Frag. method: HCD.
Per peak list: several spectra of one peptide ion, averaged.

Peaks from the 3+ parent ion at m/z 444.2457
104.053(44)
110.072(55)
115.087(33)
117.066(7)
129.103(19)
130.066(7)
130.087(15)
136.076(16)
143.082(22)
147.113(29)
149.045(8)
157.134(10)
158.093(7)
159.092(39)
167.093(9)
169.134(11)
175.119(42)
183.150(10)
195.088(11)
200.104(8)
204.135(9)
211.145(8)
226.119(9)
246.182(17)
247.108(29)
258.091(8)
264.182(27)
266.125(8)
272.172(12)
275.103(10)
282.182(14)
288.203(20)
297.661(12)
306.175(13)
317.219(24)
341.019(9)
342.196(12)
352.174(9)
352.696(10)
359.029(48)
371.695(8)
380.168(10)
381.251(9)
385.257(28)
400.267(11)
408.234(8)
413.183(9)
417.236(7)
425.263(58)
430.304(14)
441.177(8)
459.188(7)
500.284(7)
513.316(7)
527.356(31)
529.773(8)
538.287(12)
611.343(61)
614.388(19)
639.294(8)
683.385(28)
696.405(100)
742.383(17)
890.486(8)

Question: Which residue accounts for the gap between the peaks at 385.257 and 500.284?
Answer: The observed gap, 115.027, agrees with the residue mass of aspartate (D), 115.027.

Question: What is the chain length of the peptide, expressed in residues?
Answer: Number of residues: 13.

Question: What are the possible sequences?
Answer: AALNAGHPVDLPR
Reliability: 99%

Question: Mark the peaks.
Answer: 110.072 imm H, 115.087 a2, 143.082 b2, 158.093 y1-NH3, 175.119 y1, 266.125 internal AGH, 272.172 y2, 380.168 internal NAGH, 385.257 y3, 408.234 y7-H2O++, 417.236 y7++, 500.284 y4, 529.773 y10-NH3++, 538.287 y10++, 696.405 y6, 890.486 y8

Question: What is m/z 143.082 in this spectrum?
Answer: m/z 143.082, ion b2, the first 2 residues (AA), charge 1+.

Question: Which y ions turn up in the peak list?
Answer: y1, y2, y3, y4, y6, y7, y8 and y10.

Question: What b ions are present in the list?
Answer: b2.